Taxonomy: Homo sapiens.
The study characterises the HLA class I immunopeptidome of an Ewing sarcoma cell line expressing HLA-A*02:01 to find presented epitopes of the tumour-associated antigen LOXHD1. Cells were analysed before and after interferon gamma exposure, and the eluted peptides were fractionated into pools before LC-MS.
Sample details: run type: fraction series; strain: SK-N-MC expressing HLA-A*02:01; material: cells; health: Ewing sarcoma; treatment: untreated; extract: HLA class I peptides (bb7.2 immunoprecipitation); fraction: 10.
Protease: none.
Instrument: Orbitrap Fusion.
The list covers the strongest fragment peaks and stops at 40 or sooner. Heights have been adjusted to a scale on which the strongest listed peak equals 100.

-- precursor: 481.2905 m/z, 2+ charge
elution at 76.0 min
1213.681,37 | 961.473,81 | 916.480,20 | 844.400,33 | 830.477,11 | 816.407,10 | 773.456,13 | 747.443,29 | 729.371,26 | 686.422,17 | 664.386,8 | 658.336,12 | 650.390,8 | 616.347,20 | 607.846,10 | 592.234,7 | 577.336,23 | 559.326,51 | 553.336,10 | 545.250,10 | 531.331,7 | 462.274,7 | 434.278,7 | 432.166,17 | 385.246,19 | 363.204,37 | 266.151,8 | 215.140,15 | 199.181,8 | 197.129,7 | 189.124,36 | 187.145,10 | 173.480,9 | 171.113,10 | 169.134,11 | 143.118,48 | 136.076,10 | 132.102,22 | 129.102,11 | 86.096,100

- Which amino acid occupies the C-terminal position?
  Leucine or isoleucine, symbol L/I.

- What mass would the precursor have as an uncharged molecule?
  It is 960.566 Da, since (m/z − 1.00728) × 2 gives that value.

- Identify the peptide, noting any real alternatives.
  LTPPPAPVGL, almost certain

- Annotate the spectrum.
  Imm-L/I: 86.096
b6-H2O: 559.326
internal-PPPA: 363.204
y2: 189.124
y8: 747.443
b6: 577.336
y1: 132.102
y4: 385.246
b2: 215.140
b8: 773.456
b9: 830.477
a2: 187.145
y6: 553.336
y2-H2O: 171.113
internal-PPA: 266.151
y7: 650.390
internal-PPAPV: 462.274
b2-H2O: 197.129

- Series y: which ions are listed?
  y1, y2, y4, y6, y7 and y8.

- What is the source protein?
  Ribonucleoprotein PTB-binding 1 (RAVER1, Q8IY67), residues 462 to 471.

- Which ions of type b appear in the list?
  b2, b6, b8 and b9.